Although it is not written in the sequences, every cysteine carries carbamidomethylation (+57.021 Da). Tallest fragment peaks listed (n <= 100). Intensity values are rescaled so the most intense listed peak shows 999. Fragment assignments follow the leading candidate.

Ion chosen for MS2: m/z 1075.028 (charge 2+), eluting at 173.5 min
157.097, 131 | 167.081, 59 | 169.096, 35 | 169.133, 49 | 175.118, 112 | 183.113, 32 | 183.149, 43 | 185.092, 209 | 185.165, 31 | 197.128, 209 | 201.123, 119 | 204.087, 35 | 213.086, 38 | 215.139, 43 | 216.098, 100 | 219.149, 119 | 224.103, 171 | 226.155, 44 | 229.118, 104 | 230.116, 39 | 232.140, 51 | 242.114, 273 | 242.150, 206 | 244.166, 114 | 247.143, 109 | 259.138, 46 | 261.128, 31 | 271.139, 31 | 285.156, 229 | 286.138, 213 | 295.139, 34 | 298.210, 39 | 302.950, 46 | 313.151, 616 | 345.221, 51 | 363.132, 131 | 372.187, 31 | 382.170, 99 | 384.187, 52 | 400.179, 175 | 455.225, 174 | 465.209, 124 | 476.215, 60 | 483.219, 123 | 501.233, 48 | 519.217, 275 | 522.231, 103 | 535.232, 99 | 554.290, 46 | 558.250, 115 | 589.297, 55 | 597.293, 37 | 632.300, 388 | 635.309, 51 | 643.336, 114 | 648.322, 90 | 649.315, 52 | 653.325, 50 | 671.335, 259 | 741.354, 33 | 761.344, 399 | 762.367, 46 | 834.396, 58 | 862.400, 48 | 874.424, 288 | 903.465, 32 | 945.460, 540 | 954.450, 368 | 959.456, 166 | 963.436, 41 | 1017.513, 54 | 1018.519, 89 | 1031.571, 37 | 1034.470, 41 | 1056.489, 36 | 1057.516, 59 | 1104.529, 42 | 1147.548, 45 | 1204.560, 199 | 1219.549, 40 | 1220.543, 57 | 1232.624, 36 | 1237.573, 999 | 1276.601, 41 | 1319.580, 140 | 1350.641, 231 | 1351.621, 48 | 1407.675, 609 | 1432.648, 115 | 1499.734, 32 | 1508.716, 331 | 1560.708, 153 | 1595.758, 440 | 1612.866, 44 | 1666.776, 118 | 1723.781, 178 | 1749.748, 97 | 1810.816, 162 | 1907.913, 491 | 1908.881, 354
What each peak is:
| m/z | ion |
|---|---|
| 519.217 | y4 |
| 632.300 | y5 |
| 761.344 | y6 |
| 874.424 | y7 |
| 945.460 | y8 |
| 1237.573 | y10 |
| 1350.641 | y11 |
| 1407.675 | y12 |
| 1508.716 | y13 |
| 1595.758 | y14 |
| 1666.776 | y15 |
| 1723.781 | y16 |
| 862.400 | y16++ |
| 1810.816 | y17 |
| 1907.913 | y18 |
| 954.450 | y18++ |
| 242.150 | b3 |
| 554.290 | b7 |
| 1204.560 | b13 |
| 1056.489 | y9-H2O |
| 1219.549 | y10-H2O |
| 1220.543 | y10-NH3 |
| 1057.516 | b12-H2O |
| 1499.734 | b16-H2O |
| 157.097 | int PS-CO |
| 167.081 | int PS-H2O |
| 169.133 | int VP-CO |
| 185.092 | int PS |
| 197.128 | int VP |
| 224.103 | int PSG-H2O |
| 242.114 | int PSG |
| 313.151 | int PSGA |
| 400.179 | int PSGAS |
Assignment: AAVPSGASTGIYEALELRDND
Assignment confidence: secure
Calculated monoisotopic mass: 2148.0335 Da; Share of listed intensity explained: 61%; Order not fixed by the main ion series: A1-V3, Y12-E13, R18-D21
Likely interfering peptide: TNM(ox)LLQLDGSTPICEDIGR, 2+, precursor 1075.02. Ions: y1 175.118, b2 216.098, y2 232.140, y3 345.221, b3 363.132, b4 476.215, b5 589.297, y8 959.456, y12 1319.580

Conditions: The sample was sourced from Homo sapiens. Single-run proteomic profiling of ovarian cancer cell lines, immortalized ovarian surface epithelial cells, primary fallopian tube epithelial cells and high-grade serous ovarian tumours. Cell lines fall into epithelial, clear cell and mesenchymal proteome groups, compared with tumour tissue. Sample details: material: cell line; strain: JHOS2. Method used for fragmentation: HCD.